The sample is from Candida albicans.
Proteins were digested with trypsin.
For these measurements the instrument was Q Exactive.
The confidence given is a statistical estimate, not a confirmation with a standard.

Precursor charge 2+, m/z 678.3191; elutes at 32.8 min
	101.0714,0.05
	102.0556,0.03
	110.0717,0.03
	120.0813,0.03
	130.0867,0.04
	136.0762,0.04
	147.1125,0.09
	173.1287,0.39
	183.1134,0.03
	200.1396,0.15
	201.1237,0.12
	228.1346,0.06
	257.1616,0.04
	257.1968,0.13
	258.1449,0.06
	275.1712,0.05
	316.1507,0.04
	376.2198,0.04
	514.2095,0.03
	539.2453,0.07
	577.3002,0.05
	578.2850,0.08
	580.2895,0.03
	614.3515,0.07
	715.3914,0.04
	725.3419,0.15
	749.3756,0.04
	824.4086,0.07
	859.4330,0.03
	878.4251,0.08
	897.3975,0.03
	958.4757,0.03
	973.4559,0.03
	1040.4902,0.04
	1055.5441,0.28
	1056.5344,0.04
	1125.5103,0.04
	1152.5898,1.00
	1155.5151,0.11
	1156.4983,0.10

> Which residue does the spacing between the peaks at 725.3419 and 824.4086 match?
The gap amounts to 99.0667; the matching residue is valine (V) at residue mass 99.0684.

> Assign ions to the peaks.
147.11 [y1 +K], 376.22 [y4 +SAA], 578.29 [y6 +SD], 725.34 [y7 +F], 824.41 [y8 +V], 1040.49 [y10 +SE], 1155.52 [y11 +D], 201.12 [b2 +TV], 316.15 [b3 +D], 130.09 [y1-NH3], 200.14 [y2-H2O], 183.11 [b2-H2O], 514.21 [b5-H2O], 173.13 [a2], 102.06 [Imm-E], 120.08 [Imm-F]

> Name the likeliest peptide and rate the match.
TVDSEVFSDSAAK (99%)

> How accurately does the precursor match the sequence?
The error is -1.2 ppm, given a calculated m/z of 678.3199.

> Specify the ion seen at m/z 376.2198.
Identity of m/z 376.2198: y4 - the last 4 residues (SAAK), charge 1+.

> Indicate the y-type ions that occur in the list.
y1, y4, y6, y7, y8, y10 and y11.